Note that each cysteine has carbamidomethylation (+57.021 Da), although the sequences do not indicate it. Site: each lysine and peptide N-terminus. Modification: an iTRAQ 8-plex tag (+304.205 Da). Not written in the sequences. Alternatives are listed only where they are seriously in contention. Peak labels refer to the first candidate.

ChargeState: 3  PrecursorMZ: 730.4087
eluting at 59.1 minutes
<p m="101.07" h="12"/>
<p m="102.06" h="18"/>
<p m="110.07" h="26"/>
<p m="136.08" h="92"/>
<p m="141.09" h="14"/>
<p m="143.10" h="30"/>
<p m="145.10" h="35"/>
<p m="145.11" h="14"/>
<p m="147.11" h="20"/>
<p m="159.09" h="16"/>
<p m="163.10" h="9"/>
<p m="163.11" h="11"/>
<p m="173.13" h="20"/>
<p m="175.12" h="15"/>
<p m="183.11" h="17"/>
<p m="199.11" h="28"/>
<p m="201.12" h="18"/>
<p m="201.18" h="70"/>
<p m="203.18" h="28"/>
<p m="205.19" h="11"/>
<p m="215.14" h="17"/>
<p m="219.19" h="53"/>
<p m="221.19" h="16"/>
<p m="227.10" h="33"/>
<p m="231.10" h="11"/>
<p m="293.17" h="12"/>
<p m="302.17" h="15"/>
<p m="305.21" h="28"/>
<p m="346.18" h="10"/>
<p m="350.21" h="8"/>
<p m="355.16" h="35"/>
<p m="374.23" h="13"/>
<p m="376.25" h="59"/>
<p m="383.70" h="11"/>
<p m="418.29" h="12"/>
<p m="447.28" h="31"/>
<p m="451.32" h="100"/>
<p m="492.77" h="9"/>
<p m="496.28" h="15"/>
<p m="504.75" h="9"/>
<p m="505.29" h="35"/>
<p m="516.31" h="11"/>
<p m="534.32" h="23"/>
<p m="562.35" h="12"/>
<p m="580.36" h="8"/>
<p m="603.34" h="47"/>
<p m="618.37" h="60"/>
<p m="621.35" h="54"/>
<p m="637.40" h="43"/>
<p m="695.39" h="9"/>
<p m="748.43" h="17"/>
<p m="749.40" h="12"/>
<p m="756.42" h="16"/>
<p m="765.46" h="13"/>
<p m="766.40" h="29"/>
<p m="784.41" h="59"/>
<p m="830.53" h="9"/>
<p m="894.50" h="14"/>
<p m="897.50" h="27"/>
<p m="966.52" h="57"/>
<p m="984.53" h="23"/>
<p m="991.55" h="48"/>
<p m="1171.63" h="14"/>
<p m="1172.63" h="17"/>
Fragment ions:
  451.32 y1
  637.40 y2
  765.46 y3
  894.50 y4
  991.55 y5
  496.28 y5^2
  603.34 y7^2
  376.25 b1
  447.28 b2
  534.32 b3
  621.35 b4
  784.41 b5
  897.50 b6
  984.53 b7
  748.43 y3-NH3
  516.31 b3-H2O
  766.40 b5-H2O
  966.52 b7-H2O
  756.42 a5
  173.13 int(LS-CO)
  183.11 int(LS-H2O)
  199.11 int(TP)
  201.12 int(LS)
  215.14 int(LT)
  227.10 int(PE)
  302.17 int(SLT)
  355.16 int(PEQ)
  101.07 Imm-Q
  102.06 Imm-E
  136.08 Imm-Y
  159.09 Imm-W
  305.21 cleaved tag
Hits:
1) AASSYLSLTPEQWK [99%]
Mods: only the fixed ones; Monoisotopic mass: 2188.1989 Da; Error: +2.4 ppm; Matched intensity: 62%; Bonds covered: 12 of 13; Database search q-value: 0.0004; Observed mass: 2188.204 Da; Termini: one end was not made by the enzyme; Order taken from the database: L8-T9

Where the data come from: Species of origin: Homo sapiens. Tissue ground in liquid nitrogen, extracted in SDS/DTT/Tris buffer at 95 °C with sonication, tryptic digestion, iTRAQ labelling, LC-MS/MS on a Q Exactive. Sample conditions: material: uterosacral ligament connective tissue. The peptides come from proteins digested with trypsin. The spectra were recorded on Q Exactive.